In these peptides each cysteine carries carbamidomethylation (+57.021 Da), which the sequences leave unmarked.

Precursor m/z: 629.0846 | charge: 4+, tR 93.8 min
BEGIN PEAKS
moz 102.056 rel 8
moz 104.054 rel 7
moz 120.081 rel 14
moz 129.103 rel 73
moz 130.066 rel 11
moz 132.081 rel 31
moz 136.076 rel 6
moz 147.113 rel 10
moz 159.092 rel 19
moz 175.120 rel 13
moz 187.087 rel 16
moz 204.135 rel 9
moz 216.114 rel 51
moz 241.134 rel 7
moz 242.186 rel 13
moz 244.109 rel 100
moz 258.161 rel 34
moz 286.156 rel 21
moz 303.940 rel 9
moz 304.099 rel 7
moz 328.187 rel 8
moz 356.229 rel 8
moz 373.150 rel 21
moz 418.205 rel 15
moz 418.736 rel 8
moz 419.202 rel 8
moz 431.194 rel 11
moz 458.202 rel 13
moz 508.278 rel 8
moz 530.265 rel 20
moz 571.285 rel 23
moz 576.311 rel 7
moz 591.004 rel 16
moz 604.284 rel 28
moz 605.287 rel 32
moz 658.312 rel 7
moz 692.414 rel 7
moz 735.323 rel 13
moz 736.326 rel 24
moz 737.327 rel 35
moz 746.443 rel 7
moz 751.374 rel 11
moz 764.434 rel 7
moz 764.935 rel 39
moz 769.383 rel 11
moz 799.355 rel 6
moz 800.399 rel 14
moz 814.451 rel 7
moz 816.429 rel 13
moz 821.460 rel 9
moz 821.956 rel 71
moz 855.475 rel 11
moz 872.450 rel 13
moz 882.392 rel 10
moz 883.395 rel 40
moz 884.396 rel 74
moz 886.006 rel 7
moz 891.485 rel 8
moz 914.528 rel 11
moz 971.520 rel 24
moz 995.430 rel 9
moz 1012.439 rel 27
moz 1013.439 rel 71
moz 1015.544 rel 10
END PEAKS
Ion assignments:
y1: 147.11
y2: 204.14
y7: 746.44
y9: 914.53
y15²⁺: 816.43
b4: 458.20
b5: 571.29
b7: 769.38
b14²⁺: 800.40
y1-H2O: 129.10
b7-H2O: 751.37
imm(F): 120.08
Shortlist:
* DRADLPTLGFTHFQPAQLTTVGK, probability 0.90
Mods: none | Mass error: +0.7 ppm | Cleavages seen: 8 of 22 | Taxon: Mus musculus | Neutral mass: 2512.309 Da
Another precursor seems to contribute: GWEFMWNER, 2+, precursor 627.77. Ions: y1 175.12, b2 244.11, b3 373.15, y3 418.21, y4 604.28, y5 735.32, y6 882.39

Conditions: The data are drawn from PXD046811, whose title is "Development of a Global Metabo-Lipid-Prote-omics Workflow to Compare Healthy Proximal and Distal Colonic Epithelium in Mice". Organism of origin: Mus musculus. Experimental condition: genotype: wild type; health: healthy. Proteolytic enzyme: trypsin. How were the spectra acquired? On Q Exactive HF-X, using HCD.